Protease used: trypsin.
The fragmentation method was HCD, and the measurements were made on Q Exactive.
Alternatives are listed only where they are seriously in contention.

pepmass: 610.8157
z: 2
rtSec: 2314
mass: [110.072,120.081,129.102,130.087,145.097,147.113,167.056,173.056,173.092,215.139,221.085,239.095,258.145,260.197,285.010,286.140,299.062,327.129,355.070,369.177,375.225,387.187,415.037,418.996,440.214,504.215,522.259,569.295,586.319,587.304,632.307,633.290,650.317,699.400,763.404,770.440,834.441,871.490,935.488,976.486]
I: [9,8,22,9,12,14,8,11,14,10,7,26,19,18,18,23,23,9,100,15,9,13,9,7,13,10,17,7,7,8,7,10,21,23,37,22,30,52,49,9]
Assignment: DGITALQM(+15.99)DIK [high]
PTMs: oxidation on M8; Calculated mass: 1219.6118 Da; Matched intensity: 67%; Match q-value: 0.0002; Measured neutral mass: 1219.617 Da
Assignments:
129.102  y1-H2O
130.087  y1-NH3
145.097  internal-TA-CO
147.113  y1
173.056  b2
173.092  internal-TA
215.139  internal-IT
258.145  a3
260.197  y2
286.140  b3
369.177  b4-H2O
375.225  y3
387.187  b4
440.214  b5-H2O
504.215  internal-LQM(+15.99)D
522.259  y4
586.319  y5-CH4SO
632.307  y5-H2O
633.290  y5-NH3
650.317  y5
699.400  y6-CH4SO
763.404  y6
770.440  y7-CH4SO
834.441  y7
871.490  y8-CH4SO
935.488  y8